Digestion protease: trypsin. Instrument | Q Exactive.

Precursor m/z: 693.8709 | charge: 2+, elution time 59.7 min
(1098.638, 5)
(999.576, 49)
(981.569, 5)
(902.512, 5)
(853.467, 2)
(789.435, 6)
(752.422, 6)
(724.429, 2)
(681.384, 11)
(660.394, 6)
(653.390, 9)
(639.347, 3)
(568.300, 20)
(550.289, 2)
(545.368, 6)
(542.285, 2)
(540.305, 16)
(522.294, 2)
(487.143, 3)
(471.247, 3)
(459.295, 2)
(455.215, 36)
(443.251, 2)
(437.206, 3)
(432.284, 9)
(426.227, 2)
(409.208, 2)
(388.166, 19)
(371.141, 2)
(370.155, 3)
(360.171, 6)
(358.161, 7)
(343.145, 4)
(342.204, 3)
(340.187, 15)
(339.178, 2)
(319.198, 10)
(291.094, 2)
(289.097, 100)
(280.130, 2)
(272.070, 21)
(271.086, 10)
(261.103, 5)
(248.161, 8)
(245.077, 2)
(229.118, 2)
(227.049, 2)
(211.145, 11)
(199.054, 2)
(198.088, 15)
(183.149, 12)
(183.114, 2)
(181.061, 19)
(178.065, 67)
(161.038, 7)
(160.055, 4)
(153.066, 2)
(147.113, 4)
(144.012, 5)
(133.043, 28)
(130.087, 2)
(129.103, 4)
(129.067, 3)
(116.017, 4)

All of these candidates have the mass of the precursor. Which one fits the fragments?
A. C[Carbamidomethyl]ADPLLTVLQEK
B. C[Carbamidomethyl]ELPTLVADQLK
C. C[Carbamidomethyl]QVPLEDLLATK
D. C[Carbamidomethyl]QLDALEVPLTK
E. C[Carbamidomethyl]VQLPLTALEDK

It's C: C[Carbamidomethyl]QVPLEDLLATK. Per candidate, the matched b and y ions number 1 for A, 1 for B, 12 for C, 4 for D and 4 for E.

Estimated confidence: secure, 99%
Marked peaks: [(129.10, "y1-H2O"), (130.09, "y1-NH3"), (133.04, "a1"), (147.11, "y1"), (183.15, "int PL-CO"), (211.15, "int PL"), (229.12, "int DL"), (245.08, "int ED"), (248.16, "y2"), (261.10, "a2"), (271.09, "b2-H2O"), (272.07, "b2-NH3"), (289.10, "b2"), (319.20, "y3"), (340.19, "int PLE"), (342.20, "int DLL"), (358.16, "int LED"), (360.17, "a3"), (370.16, "b3-H2O"), (371.14, "b3-NH3"), (388.17, "b3"), (432.28, "y4"), (443.25, "y8-NH3 2+"), (455.22, "int PLED"), (471.25, "int LEDL"), (545.37, "y5"), (568.30, "int PLEDL"), (660.39, "y6"), (681.38, "int PLEDLL"), (789.44, "y7"), (902.51, "y8"), (981.57, "y9-H2O"), (999.58, "y9"), (1098.64, "y10")]